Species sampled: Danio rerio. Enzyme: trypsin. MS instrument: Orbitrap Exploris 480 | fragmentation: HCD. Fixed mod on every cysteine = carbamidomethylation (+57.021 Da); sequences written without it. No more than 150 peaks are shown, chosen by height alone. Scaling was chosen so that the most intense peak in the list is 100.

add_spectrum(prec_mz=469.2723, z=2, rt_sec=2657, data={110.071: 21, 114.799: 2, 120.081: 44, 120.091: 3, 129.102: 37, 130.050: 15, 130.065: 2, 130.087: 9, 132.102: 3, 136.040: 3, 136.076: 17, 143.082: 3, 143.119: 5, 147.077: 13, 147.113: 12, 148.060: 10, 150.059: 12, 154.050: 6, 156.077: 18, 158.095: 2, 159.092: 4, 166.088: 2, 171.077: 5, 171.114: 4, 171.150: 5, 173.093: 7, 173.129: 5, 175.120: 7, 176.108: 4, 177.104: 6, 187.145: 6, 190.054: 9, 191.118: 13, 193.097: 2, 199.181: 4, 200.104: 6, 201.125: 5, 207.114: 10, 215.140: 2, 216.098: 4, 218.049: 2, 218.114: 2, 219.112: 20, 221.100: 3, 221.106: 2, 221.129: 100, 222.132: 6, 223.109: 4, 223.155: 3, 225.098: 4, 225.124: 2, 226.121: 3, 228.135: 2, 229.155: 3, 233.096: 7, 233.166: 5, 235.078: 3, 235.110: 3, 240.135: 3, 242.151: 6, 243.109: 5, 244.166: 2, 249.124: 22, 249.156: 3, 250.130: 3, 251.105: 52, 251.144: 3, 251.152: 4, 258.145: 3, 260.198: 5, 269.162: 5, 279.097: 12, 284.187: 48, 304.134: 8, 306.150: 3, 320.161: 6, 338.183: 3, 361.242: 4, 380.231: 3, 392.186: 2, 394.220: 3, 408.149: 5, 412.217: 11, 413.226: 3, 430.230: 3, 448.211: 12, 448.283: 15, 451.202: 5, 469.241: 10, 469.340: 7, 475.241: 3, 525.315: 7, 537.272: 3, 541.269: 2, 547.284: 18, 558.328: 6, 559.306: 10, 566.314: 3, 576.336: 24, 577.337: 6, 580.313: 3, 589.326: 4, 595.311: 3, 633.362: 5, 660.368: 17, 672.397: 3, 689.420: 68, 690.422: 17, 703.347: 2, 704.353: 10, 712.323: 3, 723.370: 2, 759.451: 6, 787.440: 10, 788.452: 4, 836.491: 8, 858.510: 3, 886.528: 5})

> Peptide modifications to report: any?
The answer is no.

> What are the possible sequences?
- TFIQSTIK - 0.99

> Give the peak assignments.
147.11 [y1] | 260.20 [y2] | 361.24 [y3] | 448.28 [y4] | 576.34 [y5] | 689.42 [y6] | 836.49 [y7] | 249.12 [b2] | 129.10 [y1-H2O] | 130.09 [y1-NH3] | 558.33 [y5-H2O] | 559.31 [y5-NH3] | 672.40 [y6-NH3] | 221.13 [a2] | 430.23 [internal-IQST] | 120.08 [imm. F] | 222.13 [a2 13C] | 250.13 [b2 13C] | 577.34 [y5 13C] | 690.42 [y6 13C]

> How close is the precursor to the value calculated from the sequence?
Theory gives m/z 469.2713; the error is then +2.1 ppm.

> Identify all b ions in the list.
b2.

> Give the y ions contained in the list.
y1, y2, y3, y4, y5, y6 and y7.

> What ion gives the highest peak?
Peak at m/z 221.129, assigned a2: the first 2 residues (TF), charge 1+, minus CO.